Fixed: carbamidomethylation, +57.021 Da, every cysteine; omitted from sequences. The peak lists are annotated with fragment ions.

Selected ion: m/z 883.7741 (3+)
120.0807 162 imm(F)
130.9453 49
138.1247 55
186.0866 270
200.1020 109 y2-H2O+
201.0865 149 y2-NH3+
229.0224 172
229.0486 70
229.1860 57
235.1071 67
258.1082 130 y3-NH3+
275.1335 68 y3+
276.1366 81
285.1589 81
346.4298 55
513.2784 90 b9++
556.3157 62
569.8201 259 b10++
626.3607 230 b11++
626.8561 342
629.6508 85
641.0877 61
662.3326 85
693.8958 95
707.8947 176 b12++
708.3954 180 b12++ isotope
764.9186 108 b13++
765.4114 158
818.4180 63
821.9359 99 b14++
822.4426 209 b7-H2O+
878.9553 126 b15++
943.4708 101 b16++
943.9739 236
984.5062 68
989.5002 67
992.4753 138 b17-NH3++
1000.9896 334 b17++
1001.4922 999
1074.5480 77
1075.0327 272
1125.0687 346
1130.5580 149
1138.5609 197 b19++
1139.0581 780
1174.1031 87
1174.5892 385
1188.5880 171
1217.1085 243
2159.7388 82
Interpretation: IRTSRPENAIIYNNNEDFQVGQA
Confidence in the match: near certain, 99%
Lower-ranked matches: n/a
Chemical formula: C113H177N35O39
Share of listed intensity explained: 33%
Residues the ladder does not order: I1-A9, F18-Q19, G21-A23

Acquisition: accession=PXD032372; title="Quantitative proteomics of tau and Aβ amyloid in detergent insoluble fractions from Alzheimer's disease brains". Species: Homo sapiens. The protein sample was treated with Lys-N for digestion. Fragmentation: HCD; instrument: Orbitrap Eclipse.